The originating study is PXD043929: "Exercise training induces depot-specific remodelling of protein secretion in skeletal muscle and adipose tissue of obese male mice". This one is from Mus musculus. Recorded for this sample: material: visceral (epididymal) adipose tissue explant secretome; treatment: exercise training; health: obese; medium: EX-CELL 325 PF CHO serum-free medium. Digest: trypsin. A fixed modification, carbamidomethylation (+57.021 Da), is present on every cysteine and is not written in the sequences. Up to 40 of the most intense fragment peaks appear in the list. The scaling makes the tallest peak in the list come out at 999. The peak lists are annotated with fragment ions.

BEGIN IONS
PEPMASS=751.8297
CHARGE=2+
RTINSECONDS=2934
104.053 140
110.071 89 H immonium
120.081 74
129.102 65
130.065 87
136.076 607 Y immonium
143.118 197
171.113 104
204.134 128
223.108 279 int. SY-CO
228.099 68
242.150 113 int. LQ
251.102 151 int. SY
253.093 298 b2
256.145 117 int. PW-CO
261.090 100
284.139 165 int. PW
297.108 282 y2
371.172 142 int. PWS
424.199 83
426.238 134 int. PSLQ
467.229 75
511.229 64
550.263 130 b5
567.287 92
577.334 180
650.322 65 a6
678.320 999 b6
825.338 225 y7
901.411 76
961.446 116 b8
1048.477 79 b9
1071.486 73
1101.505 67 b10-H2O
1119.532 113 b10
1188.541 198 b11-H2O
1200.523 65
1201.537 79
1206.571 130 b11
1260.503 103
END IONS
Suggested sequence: HDPSLQPWSASYD - 99%
PTMs: none
Elemental formula: C67H91N17O23
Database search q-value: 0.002
Taxon: Mus musculus
Neutral mass: 1501.645 Da
Termini: one end was not made by the enzyme